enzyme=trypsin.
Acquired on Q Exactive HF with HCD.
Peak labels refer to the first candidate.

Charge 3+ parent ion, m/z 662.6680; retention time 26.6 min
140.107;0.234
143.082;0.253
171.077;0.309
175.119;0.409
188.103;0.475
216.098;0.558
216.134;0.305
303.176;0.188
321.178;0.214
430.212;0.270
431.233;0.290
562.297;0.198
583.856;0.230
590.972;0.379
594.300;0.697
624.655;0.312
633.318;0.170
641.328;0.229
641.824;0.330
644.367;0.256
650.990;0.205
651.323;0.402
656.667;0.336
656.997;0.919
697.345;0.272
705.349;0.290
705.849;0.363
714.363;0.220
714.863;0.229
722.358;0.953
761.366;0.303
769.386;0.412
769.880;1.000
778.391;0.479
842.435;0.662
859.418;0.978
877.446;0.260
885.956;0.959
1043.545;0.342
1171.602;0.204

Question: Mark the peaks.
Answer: 175.119 y1 +R, 303.176 y2 +Q, 594.300 y4 +YQ, 722.358 y5 +Q, 859.418 y6 +H, 430.212 y6 2+, 1043.545 y7 +K(+56.03), 1171.602 y8 +Q, 714.363 y10 2+ +QQ, 842.435 y12 2+ +KQ, 885.956 y13 2+ +S, 590.972 y13 3+, 624.655 y14 3+ +T, 216.098 b2 +NT, 778.391 b12 2+, 641.824 y9-NH3 2+, 705.849 y10-NH3 2+, 877.446 y13-NH3 2+, 769.386 b12-H2O 2+, 769.880 b12-NH3 2+, 188.103 a2, 656.667 precursor-H2O 3+, 656.997 precursor-NH3 3+, 216.134 int SK, 714.863 y10 2+ M+1

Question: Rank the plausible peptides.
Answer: NTSKQQQQK(+56.03)HQYQQR
Estimated probability: 0.90
Other contenders: none close